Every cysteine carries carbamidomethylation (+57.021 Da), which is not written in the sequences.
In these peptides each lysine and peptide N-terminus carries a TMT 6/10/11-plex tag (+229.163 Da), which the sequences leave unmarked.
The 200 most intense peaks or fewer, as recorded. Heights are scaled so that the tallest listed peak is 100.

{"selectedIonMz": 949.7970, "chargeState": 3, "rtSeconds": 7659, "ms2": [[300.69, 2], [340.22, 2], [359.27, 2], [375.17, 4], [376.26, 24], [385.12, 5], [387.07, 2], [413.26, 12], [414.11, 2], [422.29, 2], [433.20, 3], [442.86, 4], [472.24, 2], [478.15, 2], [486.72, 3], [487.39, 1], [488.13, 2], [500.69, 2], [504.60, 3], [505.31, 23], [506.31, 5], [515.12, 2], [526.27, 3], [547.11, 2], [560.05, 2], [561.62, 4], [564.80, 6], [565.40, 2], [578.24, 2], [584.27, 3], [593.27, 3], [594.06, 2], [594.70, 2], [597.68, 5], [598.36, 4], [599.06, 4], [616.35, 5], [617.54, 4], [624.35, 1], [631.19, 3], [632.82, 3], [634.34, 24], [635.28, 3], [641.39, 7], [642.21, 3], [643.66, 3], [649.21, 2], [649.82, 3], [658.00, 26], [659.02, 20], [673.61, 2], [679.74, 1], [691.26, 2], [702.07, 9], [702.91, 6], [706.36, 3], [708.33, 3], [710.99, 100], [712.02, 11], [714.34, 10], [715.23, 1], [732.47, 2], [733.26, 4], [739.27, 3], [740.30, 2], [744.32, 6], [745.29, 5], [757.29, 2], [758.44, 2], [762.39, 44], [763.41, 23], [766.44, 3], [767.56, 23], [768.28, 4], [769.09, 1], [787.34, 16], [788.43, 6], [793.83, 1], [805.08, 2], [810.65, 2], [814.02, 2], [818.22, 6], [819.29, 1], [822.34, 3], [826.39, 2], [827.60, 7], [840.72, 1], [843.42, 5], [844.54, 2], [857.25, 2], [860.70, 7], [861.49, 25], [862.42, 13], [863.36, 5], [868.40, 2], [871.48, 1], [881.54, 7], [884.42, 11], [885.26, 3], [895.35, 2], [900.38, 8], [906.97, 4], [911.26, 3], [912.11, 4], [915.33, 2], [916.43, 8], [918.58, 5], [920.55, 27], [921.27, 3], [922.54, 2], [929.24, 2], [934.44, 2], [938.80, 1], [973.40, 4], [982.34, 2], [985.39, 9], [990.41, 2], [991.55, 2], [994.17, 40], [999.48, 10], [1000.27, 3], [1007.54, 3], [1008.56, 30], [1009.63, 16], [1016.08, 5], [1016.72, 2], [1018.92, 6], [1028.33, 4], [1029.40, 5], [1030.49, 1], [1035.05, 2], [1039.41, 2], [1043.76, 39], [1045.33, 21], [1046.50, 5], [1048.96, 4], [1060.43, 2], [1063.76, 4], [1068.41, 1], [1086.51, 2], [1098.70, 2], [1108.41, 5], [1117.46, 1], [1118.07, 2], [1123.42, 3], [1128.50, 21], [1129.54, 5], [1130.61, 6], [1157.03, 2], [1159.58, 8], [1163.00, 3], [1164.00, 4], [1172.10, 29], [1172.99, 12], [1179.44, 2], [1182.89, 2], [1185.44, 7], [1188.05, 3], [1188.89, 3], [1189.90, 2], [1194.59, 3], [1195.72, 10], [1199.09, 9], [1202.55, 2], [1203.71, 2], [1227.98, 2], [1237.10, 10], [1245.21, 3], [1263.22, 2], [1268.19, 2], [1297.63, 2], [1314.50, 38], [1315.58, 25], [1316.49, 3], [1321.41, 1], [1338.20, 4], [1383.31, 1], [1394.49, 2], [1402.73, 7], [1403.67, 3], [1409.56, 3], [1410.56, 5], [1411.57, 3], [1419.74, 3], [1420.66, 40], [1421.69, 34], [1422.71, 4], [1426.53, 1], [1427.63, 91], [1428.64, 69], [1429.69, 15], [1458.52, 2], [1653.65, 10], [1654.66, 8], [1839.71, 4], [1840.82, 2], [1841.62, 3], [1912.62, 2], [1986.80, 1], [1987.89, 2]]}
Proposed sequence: YTFNEDEGELPEWFVQEEK (near certain)
Mods: only the fixed ones; Elemental formula: C125[13C]8H189N25[15N]2O42; Theoretical neutral mass: 2846.3693 Da; Precursor mass error: -0.0 ppm; Neutral mass: 2846.369 Da; Stretches of unproven order: Y1-F3, N4-E5, P11-E12
Annotation: y9^2 710.99 | b10 1427.63 | b10 isotope 1428.64 | y4 762.39 | b14^2 994.17 | y9 1420.66 | b15^2 1043.76 | b9 1314.50 | y9 isotope 1421.69 | y6 1008.56 | b17^2 1172.10 | b13^2 920.55 | b9^2 658.00 | y5 861.49 | b9 isotope 1315.58 | y1 376.26 | y3 634.34 | y4 isotope 763.41 | y2 505.31 | y10^2 767.56 | b7 1128.50 | y6 isotope 1009.63 | y5 isotope 862.42 | b5 884.42 | b12 1653.65 | b6 999.48 | b10^2 714.34 | y9-H2O^2 702.07 | b14-H2O^2 or b14-NH3^2 985.39 | b12 isotope 1654.66 | y13-NH3^2 or y13-H2O^2 916.43 | b3 641.39 | b8 1185.44 | y2 isotope 506.31 | b7 isotope 1129.54 | y5-H2O 843.42 | y3-H2O 616.35 | y3 isotope 635.28 | y7 1194.59 | b3 isotope 642.21 | b5 isotope 885.26 | y5-H2O isotope 844.54

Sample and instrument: The sample analysed here came from Homo sapiens. Recorded for this sample: fraction: 17. Protein cleavage by trypsin. Note that the data were acquired on Orbitrap Fusion Lumos with CID fragmentation. MS2 resolution: low (0.5 m/z tolerance).